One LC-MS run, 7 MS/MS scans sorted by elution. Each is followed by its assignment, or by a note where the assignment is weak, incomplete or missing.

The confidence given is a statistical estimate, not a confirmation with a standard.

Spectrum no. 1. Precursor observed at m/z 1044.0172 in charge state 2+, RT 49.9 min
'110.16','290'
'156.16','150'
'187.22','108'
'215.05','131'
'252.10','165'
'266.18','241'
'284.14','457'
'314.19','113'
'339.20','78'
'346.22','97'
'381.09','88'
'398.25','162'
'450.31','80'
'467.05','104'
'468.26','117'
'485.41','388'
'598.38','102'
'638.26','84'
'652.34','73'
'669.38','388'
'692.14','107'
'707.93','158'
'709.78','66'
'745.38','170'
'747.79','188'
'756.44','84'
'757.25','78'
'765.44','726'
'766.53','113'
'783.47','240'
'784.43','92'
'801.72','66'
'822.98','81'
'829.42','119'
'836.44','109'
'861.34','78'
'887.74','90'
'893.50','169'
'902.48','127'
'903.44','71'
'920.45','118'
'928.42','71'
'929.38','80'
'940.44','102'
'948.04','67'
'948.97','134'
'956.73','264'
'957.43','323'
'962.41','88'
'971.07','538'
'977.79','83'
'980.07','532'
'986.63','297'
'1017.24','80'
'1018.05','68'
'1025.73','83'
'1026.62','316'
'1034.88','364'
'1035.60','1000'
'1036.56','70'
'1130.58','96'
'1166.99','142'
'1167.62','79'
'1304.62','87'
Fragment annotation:
* 284.14 = y2+
* 398.25 = y3+
* 485.41 = y4+
* 598.38 = y5+
* 669.38 = y6+
* 783.47 = y7+
* 920.45 = y8+
* 1130.58 = y10+
* 707.93 = y12++
* 822.98 = y14++
* 887.74 = y15++
* 986.63 = y17++
* 215.05 = b2+
* 314.19 = b3+
* 829.42 = b7+
* 957.43 = b8+
* 1167.62 = b10+
* 1304.62 = b11+
* 709.78 = b12++
* 745.38 = b13++
* 971.07 = b17++
* 266.18 = y2-H2O+
* 468.26 = y4-NH3+
* 652.34 = y6-NH3+
* 756.44 = y13-H2O++
* 940.44 = b8-NH3+
* 187.22 = a2+
* 929.38 = a8+
* 765.44 = y13++ or y7-H2O+
* 902.48 = y8-H2O+ or b16++
* 1034.88 = precursor-H2O++
* 110.16 = Imm-H
* 784.43 = y7+ iso1
Potential peptides:
- DVVEDN(deam)RQPLHNALSNHK 95%
Formula: C87H139N29O31 | Source protein: Putative major capsid protein (SPN3US_0075, G5DEG8) | Location: 196-213 | Neutral mass: 2086.020 Da

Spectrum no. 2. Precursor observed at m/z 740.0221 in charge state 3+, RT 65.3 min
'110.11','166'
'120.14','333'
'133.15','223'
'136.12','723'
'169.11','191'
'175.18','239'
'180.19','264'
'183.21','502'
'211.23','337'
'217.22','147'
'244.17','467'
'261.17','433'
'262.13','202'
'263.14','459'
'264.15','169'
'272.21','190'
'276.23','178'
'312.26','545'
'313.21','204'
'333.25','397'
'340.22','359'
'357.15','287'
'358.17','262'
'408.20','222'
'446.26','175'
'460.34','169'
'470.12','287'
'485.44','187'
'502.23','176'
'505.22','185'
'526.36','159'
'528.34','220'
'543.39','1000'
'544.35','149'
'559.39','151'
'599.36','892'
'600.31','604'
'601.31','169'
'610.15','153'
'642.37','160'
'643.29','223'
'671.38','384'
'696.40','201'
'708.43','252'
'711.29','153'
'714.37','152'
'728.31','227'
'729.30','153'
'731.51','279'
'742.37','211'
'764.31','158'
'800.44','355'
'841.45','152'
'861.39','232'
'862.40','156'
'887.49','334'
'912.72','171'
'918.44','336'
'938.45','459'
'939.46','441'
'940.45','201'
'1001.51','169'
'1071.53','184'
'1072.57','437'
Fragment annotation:
* 244.17 = y2+
* 502.23 = y5+
* 599.36 = y6+
* 728.31 = y7+
* 841.45 = y8+
* 938.45 = y9+
* 643.29 = b6+
* 742.37 = b7+
* 559.39 = b10++
* 887.49 = b16++
* 340.22 = y3-H2O+
* 711.29 = y7-NH3+
* 169.11 = b2-H2O+
* 714.37 = a7+
* 110.11 = Imm-H
* 136.12 = Imm-Y
Potential peptides:
- GQ(deam)YGHVVIDM(ox)YPLEPGSNPK 70%
Neutral mass: 2217.044 Da

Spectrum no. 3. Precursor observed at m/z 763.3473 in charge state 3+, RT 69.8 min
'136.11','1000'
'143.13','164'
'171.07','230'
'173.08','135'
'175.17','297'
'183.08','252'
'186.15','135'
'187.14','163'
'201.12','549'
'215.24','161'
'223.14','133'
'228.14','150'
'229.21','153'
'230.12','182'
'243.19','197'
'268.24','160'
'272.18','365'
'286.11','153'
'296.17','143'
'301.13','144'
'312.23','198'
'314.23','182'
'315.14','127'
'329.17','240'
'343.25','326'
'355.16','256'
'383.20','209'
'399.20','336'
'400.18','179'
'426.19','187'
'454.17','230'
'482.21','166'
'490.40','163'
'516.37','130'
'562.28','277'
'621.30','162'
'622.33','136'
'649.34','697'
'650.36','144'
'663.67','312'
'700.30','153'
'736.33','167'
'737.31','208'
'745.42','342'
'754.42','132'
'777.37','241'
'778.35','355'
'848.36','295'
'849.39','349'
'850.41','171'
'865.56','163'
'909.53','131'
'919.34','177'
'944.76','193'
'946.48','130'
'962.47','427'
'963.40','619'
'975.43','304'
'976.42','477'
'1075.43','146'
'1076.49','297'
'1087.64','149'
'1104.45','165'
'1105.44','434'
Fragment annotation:
* 175.17 = y1+
* 312.23 = y2+
* 399.20 = y3+
* 562.28 = y4+
* 649.34 = y5+
* 778.35 = y6+
* 849.39 = y7+
* 963.40 = y8+
* 1076.49 = y9+
* 745.42 = y12++
* 909.53 = y15++
* 171.07 = b2+
* 286.11 = b3+
* 700.30 = b7+
* 962.47 = b9+
* 383.20 = b4-NH3+
* 454.17 = b5-NH3+
* 516.37 = b10-H2O++
* 143.13 = a2+
* 482.21 = y8++ or b9++
* 663.67 = y11++ or b12++
* 136.11 = Imm-Y
* 650.36 = y5+ iso1
* 850.41 = y7+ iso1
Potential peptides:
- LGDNANDVYSYLNAQ(deam)SYSHR 55%
- LGDNANDVYSYLN(deam)AQSYSHR 40%
Source protein: Uncharacterized protein (SPN3US_0022, G5DEB5) | Location: 496-515 | Neutral mass: 2287.020 Da

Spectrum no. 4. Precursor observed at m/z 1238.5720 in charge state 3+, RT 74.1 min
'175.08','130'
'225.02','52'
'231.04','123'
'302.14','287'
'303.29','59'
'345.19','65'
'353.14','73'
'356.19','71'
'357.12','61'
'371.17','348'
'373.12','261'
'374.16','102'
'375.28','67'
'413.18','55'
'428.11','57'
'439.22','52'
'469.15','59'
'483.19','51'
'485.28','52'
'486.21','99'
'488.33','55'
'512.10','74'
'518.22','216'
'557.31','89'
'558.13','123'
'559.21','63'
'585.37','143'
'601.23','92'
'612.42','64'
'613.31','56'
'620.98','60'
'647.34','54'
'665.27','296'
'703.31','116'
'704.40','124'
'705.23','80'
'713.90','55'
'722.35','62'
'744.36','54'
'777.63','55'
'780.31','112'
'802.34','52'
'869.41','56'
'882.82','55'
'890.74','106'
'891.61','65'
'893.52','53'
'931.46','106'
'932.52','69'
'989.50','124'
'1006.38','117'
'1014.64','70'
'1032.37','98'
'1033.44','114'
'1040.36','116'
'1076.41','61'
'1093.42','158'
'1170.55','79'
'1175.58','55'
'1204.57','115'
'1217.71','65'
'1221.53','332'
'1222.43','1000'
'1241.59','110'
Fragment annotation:
* 175.08 = y1+
* 704.40 = y6+
* 1033.44 = y9+
* 1170.55 = y10+
* 1241.59 = y11+
* 1093.42 = y19++
* 231.04 = b2+
* 302.14 = b3+
* 373.12 = b4+
* 486.21 = b5+
* 601.23 = b6+
* 558.13 = b11++
Potential peptides:
- TEAAIDAADEKIENGEEM(ox)PEEAIAHTEVAQ(deam)ESIR 50%
- TEAAIDAADEKIEN(deam)GEEM(ox)PEEAIAHTEVAQESIR 25%
Neutral mass: 3712.694 Da

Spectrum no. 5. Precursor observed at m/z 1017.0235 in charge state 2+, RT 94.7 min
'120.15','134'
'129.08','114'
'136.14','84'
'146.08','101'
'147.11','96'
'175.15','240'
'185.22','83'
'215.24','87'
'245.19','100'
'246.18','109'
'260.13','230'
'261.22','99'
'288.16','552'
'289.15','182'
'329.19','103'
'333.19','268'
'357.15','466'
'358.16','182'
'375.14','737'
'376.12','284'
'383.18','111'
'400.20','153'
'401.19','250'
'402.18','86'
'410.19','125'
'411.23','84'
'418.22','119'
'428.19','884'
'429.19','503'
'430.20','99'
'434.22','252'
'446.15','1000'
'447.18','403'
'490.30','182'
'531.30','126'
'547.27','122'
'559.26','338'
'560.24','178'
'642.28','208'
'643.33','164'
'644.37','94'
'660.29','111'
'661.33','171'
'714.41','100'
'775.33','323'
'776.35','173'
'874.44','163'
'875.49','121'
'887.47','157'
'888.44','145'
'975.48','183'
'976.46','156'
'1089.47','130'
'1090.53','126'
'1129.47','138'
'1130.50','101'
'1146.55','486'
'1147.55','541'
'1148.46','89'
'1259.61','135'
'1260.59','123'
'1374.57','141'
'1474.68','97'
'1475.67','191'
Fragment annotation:
* 175.15 = y1+
* 246.18 = y2+
* 333.19 = y3+
* 434.22 = y4+
* 547.27 = y5+
* 661.33 = y6+
* 775.33 = y7+
* 874.44 = y8+
* 975.48 = y9+
* 1089.47 = y10+
* 1146.55 = y11+
* 1259.61 = y12+
* 1474.68 = y14+
* 288.16 = b2+
* 375.14 = b3+
* 446.15 = b4+
* 559.26 = b5+
* 660.29 = b6+
* 887.47 = b8+
* 357.15 = b3-H2O+
* 428.19 = b4-H2O+
* 642.28 = b6-H2O+
* 146.08 = a1+
* 260.13 = a2+
* 418.22 = a4+
* 531.30 = a5+
* 120.15 = Imm-F
* 447.18 = b4+ iso1
* 776.35 = y7+ iso1
* 1260.59 = y12+ iso1
Potential peptides:
- (+26)-FNSAITNLGNTVNNLTSAR 90%
Neutral mass: 2032.032 Da

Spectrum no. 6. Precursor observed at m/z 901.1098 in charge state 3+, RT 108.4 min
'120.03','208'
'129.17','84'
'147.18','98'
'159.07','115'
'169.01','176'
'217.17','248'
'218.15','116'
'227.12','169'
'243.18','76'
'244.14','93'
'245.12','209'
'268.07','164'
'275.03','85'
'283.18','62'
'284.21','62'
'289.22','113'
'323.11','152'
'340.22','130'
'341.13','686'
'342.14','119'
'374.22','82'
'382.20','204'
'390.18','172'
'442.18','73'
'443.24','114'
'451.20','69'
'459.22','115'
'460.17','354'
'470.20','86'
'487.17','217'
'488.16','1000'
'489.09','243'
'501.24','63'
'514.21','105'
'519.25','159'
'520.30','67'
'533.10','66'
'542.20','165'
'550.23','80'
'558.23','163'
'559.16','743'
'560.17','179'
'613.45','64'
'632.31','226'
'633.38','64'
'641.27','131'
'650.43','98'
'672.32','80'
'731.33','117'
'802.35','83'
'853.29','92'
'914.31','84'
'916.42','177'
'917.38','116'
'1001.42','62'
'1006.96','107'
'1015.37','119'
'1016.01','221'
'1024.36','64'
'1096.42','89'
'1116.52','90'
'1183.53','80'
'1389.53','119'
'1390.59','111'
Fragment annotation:
* 147.18 = y1+
* 218.15 = y2+
* 289.22 = y3+
* 390.18 = y4+
* 519.25 = y5+
* 632.31 = y6+
* 731.33 = y7+
* 802.35 = y8+
* 916.42 = y9+
* 1116.52 = y11+
* 1389.53 = y14+
* 1016.01 = y20++
* 244.14 = b2+
* 341.13 = b3+
* 488.16 = b4+
* 559.16 = b5+
* 672.32 = b6+
* 501.24 = y5-H2O+
* 227.12 = b2-NH3+
* 323.11 = b3-H2O+
* 542.20 = b5-NH3+
* 460.17 = a4+
* 470.20 = b4-H2O+ or b9++
* 120.03 = Imm-F
* 489.09 = b4+ iso1
* 520.30 = y5+ iso1
* 560.17 = b5+ iso1
* 633.38 = y6+ iso1
* 917.38 = y9+ iso1
* 1390.59 = y14+ iso1
Potential peptides:
- ENN(-nh3)FALPAVNC(cam)VGTDSINAVLETAAK 50%
- EN(-nh3)NFALPAVNC(cam)VGTDSINAVLETAAK 20%
Neutral mass: 2700.308 Da

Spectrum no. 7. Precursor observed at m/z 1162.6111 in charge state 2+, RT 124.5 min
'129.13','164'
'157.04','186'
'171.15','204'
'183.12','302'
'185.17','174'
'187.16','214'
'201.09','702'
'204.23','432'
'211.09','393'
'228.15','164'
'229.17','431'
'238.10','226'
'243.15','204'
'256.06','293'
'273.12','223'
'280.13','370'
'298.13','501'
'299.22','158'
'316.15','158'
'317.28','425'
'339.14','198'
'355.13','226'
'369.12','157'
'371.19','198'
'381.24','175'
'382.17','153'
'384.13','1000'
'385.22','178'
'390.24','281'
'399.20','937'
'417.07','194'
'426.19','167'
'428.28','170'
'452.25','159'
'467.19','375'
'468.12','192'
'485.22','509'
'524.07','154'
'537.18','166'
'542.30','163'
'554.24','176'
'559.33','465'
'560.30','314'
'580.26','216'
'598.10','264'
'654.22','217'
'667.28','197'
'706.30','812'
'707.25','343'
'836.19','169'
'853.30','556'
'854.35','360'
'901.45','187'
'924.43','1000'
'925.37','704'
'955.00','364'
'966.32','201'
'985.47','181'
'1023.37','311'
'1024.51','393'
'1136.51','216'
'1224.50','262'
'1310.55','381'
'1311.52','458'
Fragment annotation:
* 204.23 = y2+
* 317.28 = y3+
* 559.33 = y5+
* 706.30 = y6+
* 853.30 = y7+
* 924.43 = y8+
* 1023.37 = y9+
* 1136.51 = y10+
* 1310.55 = y12+
* 955.00 = y18++
* 229.17 = b2+
* 316.15 = b3+
* 417.07 = b4+
* 901.45 = b9+
* 129.13 = y1-H2O+
* 428.28 = y4-NH3+
* 542.30 = y5-NH3+
* 211.09 = b2-H2O+
* 298.13 = b3-H2O+
* 399.20 = b4-H2O+
* 654.22 = b7-H2O+
* 201.09 = a2+
* 707.25 = y6+ iso1
* 854.35 = y7+ iso1
* 925.37 = y8+ iso1
Potential peptides:
- (ac)-SVSTPSAQTLSSLVAFFNQLGK 90%
Formula: C104H166N26O34 | Source protein: Uncharacterized protein (SPN3US_0054, G5DEE7) | Location: 306-327 | Neutral mass: 2323.208 Da

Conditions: Species of origin: Salmonella phage SPN3US. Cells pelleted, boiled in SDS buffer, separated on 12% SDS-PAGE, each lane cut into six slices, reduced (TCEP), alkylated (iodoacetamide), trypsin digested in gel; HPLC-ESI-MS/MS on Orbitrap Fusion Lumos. Sample details: material: cells; medium: M9CA medium with glucose. The proteins had been digested by trypsin. The instrument in this experiment was Orbitrap Fusion Lumos. Fragment m/z values are accurate only to about 0.5.